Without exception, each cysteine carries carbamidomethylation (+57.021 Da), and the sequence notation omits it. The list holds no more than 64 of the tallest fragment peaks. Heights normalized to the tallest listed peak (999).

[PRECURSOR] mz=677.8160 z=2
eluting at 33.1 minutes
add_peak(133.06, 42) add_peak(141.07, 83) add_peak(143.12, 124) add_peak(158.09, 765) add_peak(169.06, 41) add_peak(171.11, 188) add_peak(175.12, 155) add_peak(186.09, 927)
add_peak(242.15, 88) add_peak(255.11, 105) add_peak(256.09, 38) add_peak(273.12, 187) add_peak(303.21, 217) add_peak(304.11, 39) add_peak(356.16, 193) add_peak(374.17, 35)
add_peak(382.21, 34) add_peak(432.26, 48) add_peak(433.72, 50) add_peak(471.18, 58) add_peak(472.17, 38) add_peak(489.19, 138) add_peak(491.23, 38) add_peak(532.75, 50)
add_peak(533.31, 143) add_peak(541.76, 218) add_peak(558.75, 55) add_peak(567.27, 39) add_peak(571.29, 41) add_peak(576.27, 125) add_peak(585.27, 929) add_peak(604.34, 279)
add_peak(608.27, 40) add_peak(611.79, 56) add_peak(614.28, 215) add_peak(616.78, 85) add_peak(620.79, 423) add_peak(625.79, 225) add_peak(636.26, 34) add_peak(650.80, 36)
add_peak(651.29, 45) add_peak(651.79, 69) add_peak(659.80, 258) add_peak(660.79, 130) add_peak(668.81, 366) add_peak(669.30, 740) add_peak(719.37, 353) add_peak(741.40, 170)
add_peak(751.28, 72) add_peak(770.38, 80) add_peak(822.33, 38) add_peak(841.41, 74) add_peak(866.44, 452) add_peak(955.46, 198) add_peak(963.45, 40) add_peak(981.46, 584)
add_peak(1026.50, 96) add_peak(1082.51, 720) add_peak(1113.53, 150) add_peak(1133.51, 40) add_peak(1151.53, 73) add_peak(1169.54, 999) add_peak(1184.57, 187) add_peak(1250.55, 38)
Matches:
* NASTDFDATEKR (prob. 0.99)
Theoretical neutral mass: 1353.6161 Da; Precursor error: +1.0 ppm; Cleavages seen: 11 of 11; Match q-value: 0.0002; Observed mass: 1353.617 Da; Order not shown by the fragments: none
Identified fragments:
- 158.09: a2
- 169.06: b2-NH3
- 175.12: y1
- 186.09: b2
- 255.11: b3-H2O
- 256.09: b3-NH3
- 273.12: b3
- 303.21: y2
- 304.11: int. STD
- 356.16: b4-H2O
- 374.17: b4
- 432.26: y3
- 433.72: y7^2
- 471.18: b5-H2O
- 472.17: b5-NH3
- 489.19: b5
- 491.23: y8^2
- 532.75: y9-H2O^2
- 533.31: y4
- 541.76: y9^2
- 576.27: y10-H2O^2
- 585.27: y10^2
- 604.34: y5
- 611.79: y11-H2O^2
- 620.79: y11^2
- 636.26: b6
- 668.81: p-H2O^2
- 669.30: p-NH3^2
- 719.37: y6
- 751.28: b7
- 822.33: b8
- 866.44: y7
- 963.45: y8-H2O
- 981.46: y8
- 1082.51: y9
- 1151.53: y10-H2O
- 1169.54: y10
Likely interfering peptide: AVASANARPPTADN, charge 2, m/z 677.84; its peaks: y1 133.06, b2 171.11, b3 242.15, y6 614.28, b8 741.40, y7 770.38, y8 841.41, y9 955.46, y10 1026.50, y11 1113.53, y12 1184.57

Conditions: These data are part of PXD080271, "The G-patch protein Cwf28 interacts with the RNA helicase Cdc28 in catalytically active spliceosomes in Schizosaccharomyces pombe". Species: Schizosaccharomyces pombe. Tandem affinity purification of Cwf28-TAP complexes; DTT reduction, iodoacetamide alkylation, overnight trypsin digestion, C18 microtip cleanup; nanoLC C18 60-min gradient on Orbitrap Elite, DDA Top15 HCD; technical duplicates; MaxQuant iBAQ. Conditions of this sample: strain: h- cwf28-TAP::KanMX4; genotype: Cwf28 C-terminally TAP-tagged; material: tandem affinity purification eluate from cells; treatment: bait: Cwf28-TAP; medium: YE + 5S, 32 °C; extract: tandem affinity purification, tryptic digest. Digested with trypsin. Run on LTQ Orbitrap Elite, fragmented with HCD.